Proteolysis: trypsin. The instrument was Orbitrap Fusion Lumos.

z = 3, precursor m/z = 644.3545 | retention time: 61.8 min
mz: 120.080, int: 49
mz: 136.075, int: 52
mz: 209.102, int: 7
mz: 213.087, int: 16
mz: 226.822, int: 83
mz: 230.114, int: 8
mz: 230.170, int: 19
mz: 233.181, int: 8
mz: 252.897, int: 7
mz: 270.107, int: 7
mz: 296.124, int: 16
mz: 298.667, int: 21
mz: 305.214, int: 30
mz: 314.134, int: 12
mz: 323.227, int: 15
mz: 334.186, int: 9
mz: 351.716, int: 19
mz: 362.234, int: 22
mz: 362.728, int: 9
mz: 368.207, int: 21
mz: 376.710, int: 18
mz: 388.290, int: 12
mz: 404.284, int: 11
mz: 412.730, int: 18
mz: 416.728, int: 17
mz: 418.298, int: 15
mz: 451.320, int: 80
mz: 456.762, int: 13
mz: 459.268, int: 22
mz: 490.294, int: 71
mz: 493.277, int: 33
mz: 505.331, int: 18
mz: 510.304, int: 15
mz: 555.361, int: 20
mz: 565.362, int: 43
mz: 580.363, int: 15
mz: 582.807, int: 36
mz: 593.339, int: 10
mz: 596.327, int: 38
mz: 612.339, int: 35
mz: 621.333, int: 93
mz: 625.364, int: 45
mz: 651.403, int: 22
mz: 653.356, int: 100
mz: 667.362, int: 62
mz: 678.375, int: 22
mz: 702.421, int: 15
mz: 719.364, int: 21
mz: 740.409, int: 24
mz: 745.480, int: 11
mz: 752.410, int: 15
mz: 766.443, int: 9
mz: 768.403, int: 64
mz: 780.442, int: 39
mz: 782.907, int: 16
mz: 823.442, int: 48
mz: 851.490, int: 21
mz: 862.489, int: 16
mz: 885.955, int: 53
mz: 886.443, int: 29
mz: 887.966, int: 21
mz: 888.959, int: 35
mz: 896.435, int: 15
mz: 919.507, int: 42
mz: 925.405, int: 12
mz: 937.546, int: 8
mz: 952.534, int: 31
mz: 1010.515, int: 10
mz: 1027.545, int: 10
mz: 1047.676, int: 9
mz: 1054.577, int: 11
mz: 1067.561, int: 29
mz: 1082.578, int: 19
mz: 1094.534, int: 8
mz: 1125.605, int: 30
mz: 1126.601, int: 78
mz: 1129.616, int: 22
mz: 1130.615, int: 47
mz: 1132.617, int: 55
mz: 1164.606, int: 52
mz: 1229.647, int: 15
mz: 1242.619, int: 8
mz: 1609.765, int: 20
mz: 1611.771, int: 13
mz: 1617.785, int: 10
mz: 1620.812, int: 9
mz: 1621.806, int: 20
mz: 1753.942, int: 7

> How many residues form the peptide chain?
The peptide has 11 residues.

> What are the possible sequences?
(tmtpro)-VTIEDGYFHNK(tmtpro) (prob. 99%)

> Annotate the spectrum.
| m/z | ion |
|---|---|
| 451.320 | y1 |
| 565.362 | y2 |
| 702.421 | y3 |
| 351.716 | y3++ |
| 404.284 | b1 |
| 505.331 | b2 |
| 862.489 | b5 |
| 919.507 | b6 |
| 1082.578 | b7 |
| 1229.647 | b8 |
| 416.728 | y4-NH3++ |
| 1054.577 | a7 |
| 120.080 | immonium F |
| 136.075 | immonium Y |
| 305.214 | whole tag |

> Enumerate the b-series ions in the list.
b1, b2, b5, b6, b7 and b8.